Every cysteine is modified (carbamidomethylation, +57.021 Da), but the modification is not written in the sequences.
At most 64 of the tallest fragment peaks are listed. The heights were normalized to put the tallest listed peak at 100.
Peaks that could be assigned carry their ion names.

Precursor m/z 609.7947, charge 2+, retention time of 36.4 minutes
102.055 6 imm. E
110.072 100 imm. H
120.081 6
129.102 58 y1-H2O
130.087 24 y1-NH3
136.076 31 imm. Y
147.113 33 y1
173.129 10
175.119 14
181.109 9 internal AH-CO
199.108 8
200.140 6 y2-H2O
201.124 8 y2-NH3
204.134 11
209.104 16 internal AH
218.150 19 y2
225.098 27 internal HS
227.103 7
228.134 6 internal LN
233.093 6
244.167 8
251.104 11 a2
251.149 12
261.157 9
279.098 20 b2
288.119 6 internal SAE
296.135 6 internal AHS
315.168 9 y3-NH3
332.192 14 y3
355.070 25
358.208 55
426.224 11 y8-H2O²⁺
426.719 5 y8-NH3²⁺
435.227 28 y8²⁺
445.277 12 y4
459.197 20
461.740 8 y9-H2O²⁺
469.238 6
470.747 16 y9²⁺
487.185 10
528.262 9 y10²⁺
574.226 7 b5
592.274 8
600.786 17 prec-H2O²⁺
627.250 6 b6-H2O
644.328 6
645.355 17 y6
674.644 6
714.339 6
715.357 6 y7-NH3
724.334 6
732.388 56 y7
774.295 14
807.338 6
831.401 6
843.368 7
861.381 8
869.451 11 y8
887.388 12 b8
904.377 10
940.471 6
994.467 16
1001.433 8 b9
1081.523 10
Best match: YDAHSAELNAK
Estimated confidence: fairly confident
Share of listed intensity explained: 66%; Bond coverage: 9 of 10; Protein match: Rootletin-like coiled-coil domain-containing protein (DPMN_119769, A0A9D4GJU7); Residues: 297-307; Measured neutral mass: 1217.575 Da; Residues whose order the peaks leave open: A6-E7

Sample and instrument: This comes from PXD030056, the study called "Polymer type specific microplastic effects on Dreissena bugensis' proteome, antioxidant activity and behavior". The origin of the sample is Dreissena rostriformis bugensis. Sample conditions: material: digestive gland. Digestion was done with trypsin. The spectra were recorded on Q Exactive HF-X.